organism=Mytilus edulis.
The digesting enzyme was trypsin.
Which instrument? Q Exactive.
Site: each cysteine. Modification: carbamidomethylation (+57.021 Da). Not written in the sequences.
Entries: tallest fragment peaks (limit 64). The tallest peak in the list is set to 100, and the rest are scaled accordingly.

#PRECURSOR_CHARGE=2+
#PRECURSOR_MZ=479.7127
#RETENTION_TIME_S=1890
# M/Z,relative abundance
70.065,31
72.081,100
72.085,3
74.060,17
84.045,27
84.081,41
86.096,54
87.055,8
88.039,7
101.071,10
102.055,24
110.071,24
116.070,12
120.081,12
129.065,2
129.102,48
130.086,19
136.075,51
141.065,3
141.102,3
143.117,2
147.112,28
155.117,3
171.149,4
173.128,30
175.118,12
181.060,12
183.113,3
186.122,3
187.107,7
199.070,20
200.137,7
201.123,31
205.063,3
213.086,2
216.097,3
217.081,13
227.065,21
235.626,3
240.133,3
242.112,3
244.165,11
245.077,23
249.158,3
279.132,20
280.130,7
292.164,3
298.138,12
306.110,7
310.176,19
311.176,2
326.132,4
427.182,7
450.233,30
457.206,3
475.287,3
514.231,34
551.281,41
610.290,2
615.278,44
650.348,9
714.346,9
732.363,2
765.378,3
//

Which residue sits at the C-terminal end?
Lysine (K).

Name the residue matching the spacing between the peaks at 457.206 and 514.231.
Observed 57.025, residue mass 57.021, matched to glycine (G).

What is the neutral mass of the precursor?
Subtract 1.00728 from the m/z and multiply the result by 2: 957.411 Da.

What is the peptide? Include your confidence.
EDVTGM[+15.9949]YK (confident)

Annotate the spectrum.
  147.11 y1
  310.18 y2
  457.21 y3
  514.23 y4
  615.28 y5
  714.35 y6
  245.08 b2
  129.10 y1-H2O
  130.09 y1-NH3
  292.16 y2-H2O
  450.23 y4-CH4SO
  551.28 y5-CH4SO
  650.35 y6-CH4SO
  765.38 y7-CH4SO
  227.07 b2-H2O
  326.13 b3-H2O
  427.18 b4-H2O
  102.06 a1
  217.08 a2
  306.11 internal-TGM[+15.9949]
  72.08 V immonium
  74.06 T immonium
  84.05 E-H2O immonium
  84.08 K-NH3 immonium
  88.04 D immonium
  136.08 Y immonium

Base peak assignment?
Assignment for m/z 72.081: V immonium, i.e. the immonium ion of valine.

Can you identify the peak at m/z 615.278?
The signal at m/z 615.278 corresponds to y5, namely the last 5 residues (TGMYK), charge 1+.

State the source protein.
protein-glutamine gamma-glutamyltransferase (MEDL_66631, A0A8S3VN96), residues 547 to 554.